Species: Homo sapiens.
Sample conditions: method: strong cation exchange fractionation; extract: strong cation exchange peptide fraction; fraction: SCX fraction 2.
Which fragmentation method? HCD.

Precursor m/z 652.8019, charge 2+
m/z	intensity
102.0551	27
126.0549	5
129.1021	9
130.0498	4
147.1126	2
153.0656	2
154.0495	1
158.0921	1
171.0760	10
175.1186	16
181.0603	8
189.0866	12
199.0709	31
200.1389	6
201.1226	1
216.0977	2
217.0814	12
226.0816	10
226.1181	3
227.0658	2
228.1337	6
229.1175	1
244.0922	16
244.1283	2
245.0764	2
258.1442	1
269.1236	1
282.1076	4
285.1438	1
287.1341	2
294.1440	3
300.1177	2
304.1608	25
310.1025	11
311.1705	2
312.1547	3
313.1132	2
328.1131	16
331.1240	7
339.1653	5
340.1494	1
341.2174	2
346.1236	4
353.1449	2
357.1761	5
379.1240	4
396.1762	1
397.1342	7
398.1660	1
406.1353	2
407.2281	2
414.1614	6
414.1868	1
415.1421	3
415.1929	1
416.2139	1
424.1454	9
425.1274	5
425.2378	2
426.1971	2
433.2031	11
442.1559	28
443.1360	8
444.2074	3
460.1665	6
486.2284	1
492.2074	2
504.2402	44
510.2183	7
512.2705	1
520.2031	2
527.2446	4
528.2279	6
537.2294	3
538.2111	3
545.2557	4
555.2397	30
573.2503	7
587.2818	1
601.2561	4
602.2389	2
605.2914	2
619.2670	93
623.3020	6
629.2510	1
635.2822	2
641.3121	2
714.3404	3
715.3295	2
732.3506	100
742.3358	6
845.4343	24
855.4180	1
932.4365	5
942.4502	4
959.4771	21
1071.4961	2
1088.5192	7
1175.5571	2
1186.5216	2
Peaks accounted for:
y1 +R: 175.12
y2 +E: 304.16
y3 +E: 433.20
y4 +A: 504.24
y5 +D: 619.27
y6 +L: 732.35
y7 +L: 845.43
y8 +N: 959.48
y9 +E: 1088.52
y10 +S: 1175.56
b2 +ES: 217.08
b3 +E: 346.12
b4 +N: 460.17
b5 +L: 573.25
y1-NH3: 158.09
y2-NH3: 287.13
y3-H2O: 415.19
y4-H2O: 486.23
y5-H2O: 601.26
y5-NH3: 602.24
y6-H2O: 714.34
y6-NH3: 715.33
y8-NH3: 942.45
y9-NH3: 1071.50
b2-H2O: 199.07
b3-H2O: 328.11
b4-H2O: 442.16
b4-NH3: 443.14
b5-H2O: 555.24
a1: 102.06
a2: 189.09
a5: 545.26
internal-NL-CO: 200.14
internal-LD-CO: 201.12
internal-EN-CO: 216.10
internal-EN-H2O: 226.08
internal-NL: 228.13
internal-LD: 229.12
internal-EN: 244.09
internal-SEN-H2O: 313.11
internal-SEN: 331.12
internal-ENL-H2O: 339.17
internal-NLL: 341.22
internal-ENL: 357.18
internal-SENL: 444.21
ID: ESENLLDAEER, 0.99
Chemical formula: C52H85N15O24; Monoisotopic mass: 1303.5892 Da; Intensity explained: 77%; Bond coverage: 10 of 10; Taxon: Homo sapiens; Measured neutral mass: 1303.589 Da